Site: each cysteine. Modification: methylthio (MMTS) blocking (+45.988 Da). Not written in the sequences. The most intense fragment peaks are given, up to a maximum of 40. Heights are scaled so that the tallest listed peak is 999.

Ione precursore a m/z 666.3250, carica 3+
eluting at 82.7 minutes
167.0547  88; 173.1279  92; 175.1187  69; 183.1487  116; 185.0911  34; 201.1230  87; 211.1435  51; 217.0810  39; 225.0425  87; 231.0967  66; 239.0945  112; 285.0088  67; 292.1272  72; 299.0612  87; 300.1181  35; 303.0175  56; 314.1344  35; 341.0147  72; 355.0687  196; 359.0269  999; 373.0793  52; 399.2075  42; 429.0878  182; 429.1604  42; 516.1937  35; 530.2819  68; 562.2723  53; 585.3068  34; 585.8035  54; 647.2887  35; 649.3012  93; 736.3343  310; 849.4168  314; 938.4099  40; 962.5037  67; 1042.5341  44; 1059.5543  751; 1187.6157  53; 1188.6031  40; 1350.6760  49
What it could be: {"LSDTTEYQPILSSYSHR": 0.99}
Formula: C87H133N23O31; Precursor error: -0.3 ppm; Intensity explained: 54%; Cleavages seen: 11 of 16; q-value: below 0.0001
Annotation: 175.1187 (y1), 399.2075 (y3), 562.2723 (y4), 649.3012 (y5), 736.3343 (y6), 849.4168 (y7), 962.5037 (y8), 1059.5543 (y9), 530.2819 (y9^2), 1187.6157 (y10), 1350.6760 (y11), 201.1230 (b2), 647.2887 (b6), 938.4099 (b8), 1042.5341 (y9-NH3), 585.3068 (y10-H2O^2), 585.8035 (y10-NH3^2), 173.1279 (a2), 183.1487 (int PI-CO), 211.1435 (int PI), 217.0810 (int DT), 231.0967 (int TE), 292.1272 (int YQ)

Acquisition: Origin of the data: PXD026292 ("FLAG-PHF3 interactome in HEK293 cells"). In terms of species, the sample is from Homo sapiens. Recorded for this sample: strain: HEK293T; material: cells (anti-FLAG immunoprecipitate); time: 48 h after transfection; extract: glycine eluate, trypsin digest. Peptides were produced with trypsin as the protease. Fragmentation was carried out by HCD, with Q Exactive as the instrument.